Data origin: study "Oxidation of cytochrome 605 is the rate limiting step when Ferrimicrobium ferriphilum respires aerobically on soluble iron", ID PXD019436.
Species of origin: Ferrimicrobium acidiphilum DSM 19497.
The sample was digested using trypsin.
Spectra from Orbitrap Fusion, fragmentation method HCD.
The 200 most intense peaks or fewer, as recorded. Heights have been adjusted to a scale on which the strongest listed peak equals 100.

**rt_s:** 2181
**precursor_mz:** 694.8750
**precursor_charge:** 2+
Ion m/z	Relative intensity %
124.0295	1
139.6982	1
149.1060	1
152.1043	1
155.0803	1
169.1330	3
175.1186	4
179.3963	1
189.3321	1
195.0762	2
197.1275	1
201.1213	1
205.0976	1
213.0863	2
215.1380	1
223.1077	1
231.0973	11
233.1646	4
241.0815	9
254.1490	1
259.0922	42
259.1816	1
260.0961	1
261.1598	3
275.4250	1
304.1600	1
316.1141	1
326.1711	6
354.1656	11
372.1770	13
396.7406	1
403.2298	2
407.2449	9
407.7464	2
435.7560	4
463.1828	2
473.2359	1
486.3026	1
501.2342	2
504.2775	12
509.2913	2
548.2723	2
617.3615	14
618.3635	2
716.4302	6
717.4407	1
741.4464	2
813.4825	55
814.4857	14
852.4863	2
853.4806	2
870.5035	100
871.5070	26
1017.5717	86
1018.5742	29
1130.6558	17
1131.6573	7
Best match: EEIFGPVLTVER (99%)
Modified residues: none
Explained intensity: 94%
From protein: L-glutamate gamma-semialdehyde dehydrogenase (rocA2, A0A0D8FUP3)
Location: 873-884
Protein's organism: Ferrimicrobium acidiphilum
Observed mass: 1387.735 Da
Fragment assignments:
mz,ion
870.5035,y(8)
1017.5717,y(9)
813.4825,y(7)
259.0922,b(2)
1018.5742,y(9) M+1
871.5070,y(8) M+1
1130.6558,y(10)
617.3615,y(5)
814.4857,y(7) M+1
372.1770,b(3)
504.2775,y(4)
354.1656,b(3)-18
231.0973,a(2)
241.0815,b(2)-18
407.2449,y(7)^2
1131.6573,y(10) M+1
716.4302,y(6)
435.7560,y(8)^2
175.1186,y(1)
233.1646,IF-28 internal
169.1330,PV-28 internal
261.1598,IF internal
403.2298,y(3)
501.2342,b(4)-18
618.3635,y(5) M+1
509.2913,y(9)^2
852.4863,y(8)-18
407.7464,y(7)^2 M+1
260.0961,b(2) M+1
304.1600,y(2)
155.0803,GP internal
215.1380,LT internal
197.1275,PV internal
201.1213,TV internal
254.1490,GPV internal
205.0976,FG internal